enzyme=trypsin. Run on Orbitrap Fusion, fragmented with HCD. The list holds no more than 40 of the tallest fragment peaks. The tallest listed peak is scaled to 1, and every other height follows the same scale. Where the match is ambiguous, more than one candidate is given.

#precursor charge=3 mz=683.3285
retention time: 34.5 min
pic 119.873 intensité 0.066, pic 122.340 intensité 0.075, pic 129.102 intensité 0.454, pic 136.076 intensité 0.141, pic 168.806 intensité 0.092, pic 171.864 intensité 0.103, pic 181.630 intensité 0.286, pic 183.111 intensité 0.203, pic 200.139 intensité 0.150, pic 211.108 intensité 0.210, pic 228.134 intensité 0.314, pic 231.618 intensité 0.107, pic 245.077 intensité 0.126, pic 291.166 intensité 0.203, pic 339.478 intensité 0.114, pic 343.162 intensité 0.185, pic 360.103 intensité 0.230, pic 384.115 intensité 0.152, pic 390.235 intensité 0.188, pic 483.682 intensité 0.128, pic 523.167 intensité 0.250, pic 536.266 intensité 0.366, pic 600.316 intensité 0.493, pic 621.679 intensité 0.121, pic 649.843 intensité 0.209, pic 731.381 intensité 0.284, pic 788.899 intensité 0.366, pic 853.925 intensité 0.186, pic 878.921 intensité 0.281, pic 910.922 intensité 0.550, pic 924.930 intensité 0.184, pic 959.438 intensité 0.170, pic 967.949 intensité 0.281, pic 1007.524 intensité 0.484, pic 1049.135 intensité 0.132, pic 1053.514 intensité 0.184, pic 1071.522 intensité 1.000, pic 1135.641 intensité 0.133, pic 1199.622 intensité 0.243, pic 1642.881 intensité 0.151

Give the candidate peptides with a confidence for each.
LNDEDYVKPAM[Oxidation]QTHVGSK
Match confidence: firm, 99%

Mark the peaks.
y1-H2O: 129.102
Y immonium: 136.076
a2: 200.139
b2-NH3: 211.108
b2: 228.134
internal-DE: 245.077
y3: 291.166
b3: 343.162
internal-DED: 360.103
y4: 390.235
internal-DEDY: 523.167
y10 2+: 536.266
y11 2+: 600.316
y12 2+: 649.843
y13 2+: 731.381
y14 2+: 788.899
y16 2+: 910.922
y17 2+: 967.949
y10-CH4SO: 1007.524
y10-H2O: 1053.514
y10: 1071.522
y11: 1199.622